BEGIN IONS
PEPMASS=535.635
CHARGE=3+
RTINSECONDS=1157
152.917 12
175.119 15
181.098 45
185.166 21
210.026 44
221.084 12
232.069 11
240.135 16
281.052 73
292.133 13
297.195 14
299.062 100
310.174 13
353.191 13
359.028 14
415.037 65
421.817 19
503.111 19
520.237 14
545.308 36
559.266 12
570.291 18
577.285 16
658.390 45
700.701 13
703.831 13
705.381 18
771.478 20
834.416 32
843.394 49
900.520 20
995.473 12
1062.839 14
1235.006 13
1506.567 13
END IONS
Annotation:
  658.390 b6
  545.308 b5
  834.416 y7
  900.520 b8
  771.478 b7
  705.381 y6
  577.285 y5
  353.191 y6 2+
Best candidate: RISSTLIEKDSVEK
Probability correct: 90%
Other contenders: none found
Monoisotopic mass: 1603.8781 Da | Explained intensity: 23% | Bond coverage: 5 of 13 | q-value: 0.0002 | Neutral mass: 1603.883 Da | Residues whose order the peaks leave open: R1-T5, D10-K14

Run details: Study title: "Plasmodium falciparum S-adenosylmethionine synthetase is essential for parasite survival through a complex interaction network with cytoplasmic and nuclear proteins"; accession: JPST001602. Sample details: organism: Plasmodium falciparum; strain: NF54; extract: streptavidin pull-down of biotinylated proteins; method: nanoLC-MS/MS Orbitrap Exploris 480 DDA positive mode. Digestion was done with trypsin. The technique used to fragment the peptides was HCD.